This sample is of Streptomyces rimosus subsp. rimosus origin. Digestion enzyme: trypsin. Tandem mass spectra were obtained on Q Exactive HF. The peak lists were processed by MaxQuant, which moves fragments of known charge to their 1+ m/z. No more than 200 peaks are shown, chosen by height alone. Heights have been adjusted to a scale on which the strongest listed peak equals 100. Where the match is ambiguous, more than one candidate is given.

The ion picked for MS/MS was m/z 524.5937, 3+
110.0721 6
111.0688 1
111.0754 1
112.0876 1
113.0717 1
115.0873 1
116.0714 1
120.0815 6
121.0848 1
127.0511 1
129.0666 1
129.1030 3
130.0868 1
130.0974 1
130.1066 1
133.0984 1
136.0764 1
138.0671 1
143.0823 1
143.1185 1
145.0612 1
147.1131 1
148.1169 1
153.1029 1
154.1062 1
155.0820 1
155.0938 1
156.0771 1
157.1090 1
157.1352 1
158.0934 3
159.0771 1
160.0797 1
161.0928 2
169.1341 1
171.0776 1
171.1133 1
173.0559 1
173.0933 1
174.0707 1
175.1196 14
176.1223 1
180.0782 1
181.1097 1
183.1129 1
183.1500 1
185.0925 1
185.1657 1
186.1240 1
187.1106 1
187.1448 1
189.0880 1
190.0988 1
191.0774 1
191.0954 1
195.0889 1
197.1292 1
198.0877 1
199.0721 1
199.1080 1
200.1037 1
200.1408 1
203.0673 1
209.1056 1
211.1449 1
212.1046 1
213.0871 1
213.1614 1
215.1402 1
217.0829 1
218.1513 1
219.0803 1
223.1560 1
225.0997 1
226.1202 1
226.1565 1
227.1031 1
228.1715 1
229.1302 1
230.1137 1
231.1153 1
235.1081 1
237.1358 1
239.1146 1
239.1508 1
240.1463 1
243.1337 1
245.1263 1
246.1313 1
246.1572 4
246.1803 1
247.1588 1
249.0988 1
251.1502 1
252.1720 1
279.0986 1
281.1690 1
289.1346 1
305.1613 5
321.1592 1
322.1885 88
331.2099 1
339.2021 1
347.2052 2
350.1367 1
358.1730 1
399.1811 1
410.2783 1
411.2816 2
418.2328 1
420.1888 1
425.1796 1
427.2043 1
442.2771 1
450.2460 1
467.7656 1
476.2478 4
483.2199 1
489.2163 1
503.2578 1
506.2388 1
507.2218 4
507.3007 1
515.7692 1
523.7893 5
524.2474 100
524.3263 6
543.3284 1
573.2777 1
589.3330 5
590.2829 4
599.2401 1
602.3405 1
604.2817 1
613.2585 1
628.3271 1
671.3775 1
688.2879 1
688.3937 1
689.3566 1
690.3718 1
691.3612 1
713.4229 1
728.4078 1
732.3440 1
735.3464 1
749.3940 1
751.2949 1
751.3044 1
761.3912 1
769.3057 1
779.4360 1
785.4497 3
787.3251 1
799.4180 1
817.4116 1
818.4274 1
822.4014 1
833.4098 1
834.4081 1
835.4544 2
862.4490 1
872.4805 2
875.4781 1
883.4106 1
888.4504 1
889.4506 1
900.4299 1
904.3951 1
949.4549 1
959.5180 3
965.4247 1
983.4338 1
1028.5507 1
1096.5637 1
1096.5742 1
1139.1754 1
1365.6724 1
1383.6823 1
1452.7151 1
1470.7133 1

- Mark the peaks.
  175.1196 [y(1)] | 110.0721 [H immonium] | 589.3330 [y(5)] | 476.2478 [y(4)] | 246.1572 [y(2)] | 785.4497 [y(7)] | 158.0934 [y(1)-NH3] | 959.5180 [y(9)] | 161.0928 [a(2)] | 347.2052 [y(3)] | 872.4805 [y(8)] | 189.0880 [b(2)] | 112.0876 [R-NH3 immonium] | 787.3251 [b(8)] | 1470.7133 [y(14)] | 1383.6823 [y(13)] | 1096.5742 [y(10)] | 1365.6724 [y(13)-H2O] | 176.1223 [y(1) M+1] | 483.2199 [b(10)-H2O(2+)] | 229.1302 [y(2)-NH3] | 157.1090 [y(1)-H2O] | 1452.7151 [y(14)-H2O] | 171.0776 [b(2)-H2O] | 604.2817 [b(12)-H2O(2+)] | 425.1796 [internal ESAH] | 230.1137 [y(4)-NH3(2+)] | 247.1588 [y(2) M+1] | 613.2585 [b(6)] | 671.3775 [y(6)-NH3] | 111.0754 [H immonium M+1]

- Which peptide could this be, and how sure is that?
  TSESAHSSPVIETAR
ID confidence: 0.99

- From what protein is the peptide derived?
  Gamma-glutamyl phosphate reductase (proA3, A0ABY3ZBM5), residues 2 to 16.

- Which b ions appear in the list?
  b2, b6 and b8.

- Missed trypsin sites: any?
  Zero missed sites.